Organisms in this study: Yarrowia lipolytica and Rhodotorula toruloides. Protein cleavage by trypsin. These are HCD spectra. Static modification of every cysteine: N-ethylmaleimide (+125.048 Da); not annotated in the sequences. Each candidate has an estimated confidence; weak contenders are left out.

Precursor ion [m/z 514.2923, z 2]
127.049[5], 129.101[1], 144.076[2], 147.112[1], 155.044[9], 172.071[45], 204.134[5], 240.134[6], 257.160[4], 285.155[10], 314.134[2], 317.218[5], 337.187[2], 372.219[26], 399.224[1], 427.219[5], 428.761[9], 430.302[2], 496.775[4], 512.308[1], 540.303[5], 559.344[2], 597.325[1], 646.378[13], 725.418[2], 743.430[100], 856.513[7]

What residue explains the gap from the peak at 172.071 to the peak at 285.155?
Spacing 113.084 -> leucine or isoleucine (L/I), residue mass 113.084.

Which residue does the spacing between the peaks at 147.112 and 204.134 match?
For a gap of 57.022, the match is glycine (G), with residue mass 57.021.

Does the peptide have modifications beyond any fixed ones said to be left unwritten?
Nope.

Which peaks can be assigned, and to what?
147.112 y1 | 204.134 y2 | 317.218 y3 | 430.302 y4 | 559.344 y5 | 646.378 y6 | 743.430 y7 | 372.219 y7^2 | 856.513 y8 | 428.761 y8^2 | 172.071 b2 | 285.155 b3 | 129.101 y1-18 | 725.418 y7-18 | 155.044 b2-17 | 144.076 a2 | 257.160 a3 | 314.134 int(PSE) | 427.219 int(LPSE) | 540.303 int(PSEIL) | 597.325 int(PSEILG)

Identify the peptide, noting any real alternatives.
GNLPSEILGK - 0.99

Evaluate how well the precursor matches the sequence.
Calc. m/z 514.2928, error -0.9 ppm.